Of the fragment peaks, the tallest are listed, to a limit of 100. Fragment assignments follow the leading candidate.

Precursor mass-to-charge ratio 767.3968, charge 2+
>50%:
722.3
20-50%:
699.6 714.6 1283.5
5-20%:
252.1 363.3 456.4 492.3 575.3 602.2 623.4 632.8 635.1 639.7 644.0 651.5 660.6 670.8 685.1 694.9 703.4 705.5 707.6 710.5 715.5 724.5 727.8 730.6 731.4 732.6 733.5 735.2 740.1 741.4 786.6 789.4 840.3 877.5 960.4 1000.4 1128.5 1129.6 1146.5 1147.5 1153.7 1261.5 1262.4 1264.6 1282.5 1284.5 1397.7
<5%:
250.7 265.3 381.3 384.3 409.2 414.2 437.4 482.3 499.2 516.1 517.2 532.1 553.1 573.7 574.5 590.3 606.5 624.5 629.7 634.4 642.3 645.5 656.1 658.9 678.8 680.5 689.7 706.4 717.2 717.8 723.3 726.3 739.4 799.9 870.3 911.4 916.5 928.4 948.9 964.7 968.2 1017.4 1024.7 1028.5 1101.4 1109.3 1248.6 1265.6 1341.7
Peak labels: 252.1 -> y2 +PK(+8.01) | 381.3 -> y3 +E | 623.4 -> y5 +LE | 710.5 -> y6 +S | 960.4 -> y8 +SY | 1017.4 -> y9 +G | 1146.5 -> y10 +E | 1261.5 -> y11 +D | 1397.7 -> y12 +K(+8.01) | 699.6 -> y12^2 | 517.2 -> b4 | 911.4 -> b8 | 1024.7 -> b9 +L | 1153.7 -> b10 +E | 1282.5 -> b11 +E | 363.3 -> y3-H2O | 492.3 -> y4-H2O | 1000.4 -> y9-NH3 | 1128.5 -> y10-H2O | 499.2 -> b4-H2O | 1264.6 -> b11-H2O
Peptide matches:
- K(+8.01)K(+8.01)DEGSYSLEEPK(+8.01), 99%
PTMs: a heavy SILAC label on K1, a heavy SILAC label on K2 and a heavy SILAC label on K13
Elemental formula: C47[13C]18H104N10[15N]6O25
Mass error: +0.4 ppm
Matched intensity: 25%
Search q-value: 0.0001
Measured neutral mass: 1532.779 Da
Order not fixed by the main ion series: S6-Y7, P12-K13

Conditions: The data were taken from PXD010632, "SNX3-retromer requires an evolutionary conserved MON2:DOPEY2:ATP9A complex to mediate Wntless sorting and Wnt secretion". Organism: Homo sapiens. The sample: strain: RPE-1; material: cell lysate; extract: GFP nanotrap immunoprecipitation; silac channels: GFP (light), GFP-SNX3 (medium), GFP-SNX12 (heavy). Digested with trypsin. MS instrument: LTQ Orbitrap Velos | fragmentation: CID. Fragments were measured at unit resolution, so match them within 0.5 m/z.